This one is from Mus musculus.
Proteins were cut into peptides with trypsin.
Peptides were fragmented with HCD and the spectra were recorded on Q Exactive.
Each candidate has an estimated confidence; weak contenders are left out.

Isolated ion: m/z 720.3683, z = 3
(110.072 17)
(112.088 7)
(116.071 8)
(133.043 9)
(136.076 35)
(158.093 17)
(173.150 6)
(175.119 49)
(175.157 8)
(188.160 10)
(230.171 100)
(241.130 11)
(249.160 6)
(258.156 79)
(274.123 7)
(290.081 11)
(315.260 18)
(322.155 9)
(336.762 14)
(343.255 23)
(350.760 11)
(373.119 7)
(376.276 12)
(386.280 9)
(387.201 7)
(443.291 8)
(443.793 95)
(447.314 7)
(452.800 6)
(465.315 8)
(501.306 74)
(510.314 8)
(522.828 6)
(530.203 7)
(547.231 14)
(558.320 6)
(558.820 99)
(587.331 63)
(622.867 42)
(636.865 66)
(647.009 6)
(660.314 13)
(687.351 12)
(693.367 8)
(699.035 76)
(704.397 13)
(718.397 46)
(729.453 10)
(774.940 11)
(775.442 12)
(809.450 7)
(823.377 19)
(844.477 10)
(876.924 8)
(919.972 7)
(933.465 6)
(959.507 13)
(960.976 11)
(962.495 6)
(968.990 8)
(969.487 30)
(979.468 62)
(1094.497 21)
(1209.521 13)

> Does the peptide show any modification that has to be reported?
Yes, modified as follows: a TMT 6/10/11-plex tag on the N-terminus, a TMT 6/10/11-plex tag on K2, carbamidomethylation on C11 and oxidation on M13.

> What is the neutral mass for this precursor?
Taking the proton mass 1.00728 off the m/z and then multiplying by 3 gives 2158.083 Da.

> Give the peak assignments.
{"y1": 175.119, "y2": 322.155, "b1": 343.255, "b2 2+": 350.760, "b3 2+": 386.280, "b4 2+": 443.793, "b5 2+": 501.306, "b6 2+": 558.820, "b7 2+": 587.331, "b8 2+": 636.865, "b9 2+": 718.397, "b10 2+": 774.940, "y1-NH3": 158.093, "y2-CH4SO": 258.156, "y3-CH4SO": 387.201, "y4-CH4SO": 547.231, "y5-CH4SO": 660.314, "y6-CH4SO": 823.377, "y8-CH4SO": 979.468, "y9-CH4SO": 1094.497, "y10-CH4SO": 1209.521, "a1": 315.260, "precursor-CH4SO 3+": 699.035, "internal-LC[+57.0215]": 274.123, "internal-C[+57.0215]E": 290.081, "R-NH3 immonium": 112.088, "C(cam) immonium": 133.043, "Y immonium": 136.076, "tag ion": 230.171, "b10 2+ M+1": 775.442}

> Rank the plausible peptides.
[+229.1629]-LK[+229.1629]ADDDGVYLC[+57.0215]EM[+15.9949]R (0.99)